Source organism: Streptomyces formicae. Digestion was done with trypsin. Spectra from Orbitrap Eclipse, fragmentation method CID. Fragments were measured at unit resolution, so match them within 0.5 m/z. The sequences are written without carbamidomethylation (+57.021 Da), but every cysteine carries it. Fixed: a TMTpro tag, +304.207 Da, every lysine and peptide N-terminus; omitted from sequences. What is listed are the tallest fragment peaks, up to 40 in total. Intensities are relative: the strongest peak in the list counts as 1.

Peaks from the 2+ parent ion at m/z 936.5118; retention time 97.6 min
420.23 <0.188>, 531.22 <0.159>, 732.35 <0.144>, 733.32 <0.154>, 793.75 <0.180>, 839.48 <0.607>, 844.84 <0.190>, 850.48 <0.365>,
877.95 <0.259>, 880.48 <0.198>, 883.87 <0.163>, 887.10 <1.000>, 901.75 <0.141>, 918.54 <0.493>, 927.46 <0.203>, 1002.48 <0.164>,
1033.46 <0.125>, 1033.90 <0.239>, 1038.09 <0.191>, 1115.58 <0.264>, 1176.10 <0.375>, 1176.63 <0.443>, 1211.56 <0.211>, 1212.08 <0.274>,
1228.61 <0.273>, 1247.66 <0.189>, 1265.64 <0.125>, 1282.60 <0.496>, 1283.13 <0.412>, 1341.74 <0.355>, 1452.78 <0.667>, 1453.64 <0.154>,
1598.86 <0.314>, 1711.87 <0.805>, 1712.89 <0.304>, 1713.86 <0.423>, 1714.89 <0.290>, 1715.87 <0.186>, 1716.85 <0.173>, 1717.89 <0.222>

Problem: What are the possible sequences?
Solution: DGSFQYLLIAADRV
Chance of being right: 99%
Also possible: nothing close

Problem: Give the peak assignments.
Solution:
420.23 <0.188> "b1", 531.22 <0.159> "y5", 732.35 <0.144> "n/a", 733.32 <0.154> "n/a", 793.75 <0.180> "n/a", 839.48 <0.607> "b5", 844.84 <0.190> "n/a", 850.48 <0.365> "n/a",
877.95 <0.259> "b13++", 880.48 <0.198> "n/a", 883.87 <0.163> "n/a", 887.10 <1.000> "n/a", 901.75 <0.141> "n/a", 918.54 <0.493> "n/a", 927.46 <0.203> "parent-H2O++", 1002.48 <0.164> "b6",
1033.46 <0.125> "n/a", 1033.90 <0.239> "n/a", 1038.09 <0.191> "n/a", 1115.58 <0.264> "b7", 1176.10 <0.375> "n/a", 1176.63 <0.443> "n/a", 1211.56 <0.211> "b8-NH3", 1212.08 <0.274> "n/a",
1228.61 <0.273> "b8", 1247.66 <0.189> "n/a", 1265.64 <0.125> "n/a", 1282.60 <0.496> "n/a", 1283.13 <0.412> "n/a", 1341.74 <0.355> "b9", 1452.78 <0.667> "y13", 1453.64 <0.154> "y13 13C",
1598.86 <0.314> "b12", 1711.87 <0.805> "n/a", 1712.89 <0.304> "n/a", 1713.86 <0.423> "n/a", 1714.89 <0.290> "n/a", 1715.87 <0.186> "n/a", 1716.85 <0.173> "n/a", 1717.89 <0.222> "n/a"

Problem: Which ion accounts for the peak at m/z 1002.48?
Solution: The peak at m/z 1002.48 belongs to b6, i.e. the first 6 residues (DGSFQY), charge 1+.

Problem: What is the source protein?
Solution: Geranyl diphosphate 2-C-methyltransferase (KY5_0685, A0A291Q2F3), residues 284 to 297.

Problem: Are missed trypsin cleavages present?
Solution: Number missed: 1, directly after R13.

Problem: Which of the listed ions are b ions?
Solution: b1, b5, b6, b7, b8, b9, b12 and b13.